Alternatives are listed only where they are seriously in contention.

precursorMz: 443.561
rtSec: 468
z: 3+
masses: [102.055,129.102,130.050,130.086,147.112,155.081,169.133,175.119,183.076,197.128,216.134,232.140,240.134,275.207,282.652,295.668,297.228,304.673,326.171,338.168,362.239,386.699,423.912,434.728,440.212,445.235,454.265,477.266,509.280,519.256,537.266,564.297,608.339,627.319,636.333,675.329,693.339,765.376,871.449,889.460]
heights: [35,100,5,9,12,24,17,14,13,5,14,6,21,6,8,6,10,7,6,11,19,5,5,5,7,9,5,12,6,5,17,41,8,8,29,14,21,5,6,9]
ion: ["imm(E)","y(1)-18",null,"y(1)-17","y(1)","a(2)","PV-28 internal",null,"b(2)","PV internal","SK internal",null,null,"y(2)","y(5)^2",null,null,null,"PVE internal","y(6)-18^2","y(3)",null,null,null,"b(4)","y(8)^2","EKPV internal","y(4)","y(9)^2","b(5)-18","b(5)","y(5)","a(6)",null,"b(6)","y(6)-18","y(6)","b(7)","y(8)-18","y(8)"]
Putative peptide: (pyro)-QAEKPVESDSKK
Estimated confidence: very strong
Mods: cyclisation to pyroglutamate on the N-terminus; Calculated monoisotopic mass: 1327.6620 Da; Intensity explained: 84%; Backbone bonds with an ion: 10 of 11; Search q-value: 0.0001; Protein: Ryanodine receptor 2 (RYR2, Q92736); Residues: 2043-2054; Neutral mass: 1327.661 Da

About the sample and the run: Sample from Homo sapiens. Conditions of this sample: material: right atrium biopsy; clinical group: mitral valve regurgitation; fraction: 2. The proteins underwent trypsin digestion. Instrument: Q Exactive (fragmentation by HCD).